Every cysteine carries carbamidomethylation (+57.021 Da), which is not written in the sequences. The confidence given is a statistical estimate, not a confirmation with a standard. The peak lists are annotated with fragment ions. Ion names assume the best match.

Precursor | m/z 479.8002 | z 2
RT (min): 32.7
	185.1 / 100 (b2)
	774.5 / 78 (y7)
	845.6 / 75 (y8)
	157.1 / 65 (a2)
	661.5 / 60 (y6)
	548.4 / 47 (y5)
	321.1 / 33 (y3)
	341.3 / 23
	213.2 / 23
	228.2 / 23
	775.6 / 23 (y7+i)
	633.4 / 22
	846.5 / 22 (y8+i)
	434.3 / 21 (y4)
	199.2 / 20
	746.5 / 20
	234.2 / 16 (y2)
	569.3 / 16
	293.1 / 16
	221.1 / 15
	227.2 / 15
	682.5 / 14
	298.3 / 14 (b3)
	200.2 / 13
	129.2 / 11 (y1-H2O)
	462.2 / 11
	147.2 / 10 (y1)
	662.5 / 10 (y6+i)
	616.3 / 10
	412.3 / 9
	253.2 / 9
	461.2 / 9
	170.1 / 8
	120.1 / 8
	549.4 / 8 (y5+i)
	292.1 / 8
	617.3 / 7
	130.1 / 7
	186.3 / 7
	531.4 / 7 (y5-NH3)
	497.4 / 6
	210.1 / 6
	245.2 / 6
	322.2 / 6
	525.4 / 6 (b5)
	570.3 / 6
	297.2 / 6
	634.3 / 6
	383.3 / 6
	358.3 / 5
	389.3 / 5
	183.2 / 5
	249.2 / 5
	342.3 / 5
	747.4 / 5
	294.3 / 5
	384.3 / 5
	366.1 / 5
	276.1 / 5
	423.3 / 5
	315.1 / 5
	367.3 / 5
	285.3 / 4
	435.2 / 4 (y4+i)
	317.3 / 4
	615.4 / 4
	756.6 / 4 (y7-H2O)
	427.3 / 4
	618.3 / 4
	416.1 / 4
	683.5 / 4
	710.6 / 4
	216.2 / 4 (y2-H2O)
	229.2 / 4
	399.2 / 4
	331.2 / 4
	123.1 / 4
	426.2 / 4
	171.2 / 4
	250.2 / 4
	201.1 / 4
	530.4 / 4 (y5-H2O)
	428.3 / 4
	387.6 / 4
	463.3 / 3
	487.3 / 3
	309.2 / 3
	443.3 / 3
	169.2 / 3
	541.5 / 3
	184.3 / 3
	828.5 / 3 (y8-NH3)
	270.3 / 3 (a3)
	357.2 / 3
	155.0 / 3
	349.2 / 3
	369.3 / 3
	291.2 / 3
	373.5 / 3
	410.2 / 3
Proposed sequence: IALLNLSSK (prob. 99%)
Mods: none
Chemical formula: C43H79N11O13
Theoretical neutral mass: 957.5859 Da
Precursor mass error: -0.0 ppm
Share of listed intensity explained: 54%
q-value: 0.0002
Source protein: Metalloprotease TldD homolog (tldD, P57478)
Measured neutral mass: 957.586 Da
Order not shown by the fragments: none

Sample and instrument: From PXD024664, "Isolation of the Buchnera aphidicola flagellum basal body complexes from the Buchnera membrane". Sample species: Buchnera aphidicola str. APS (Acyrthosiphon pisum). Digestion was done with trypsin. Data were collected on Orbitrap Fusion. Low-resolution MS/MS; allow 0.5 m/z on fragment masses.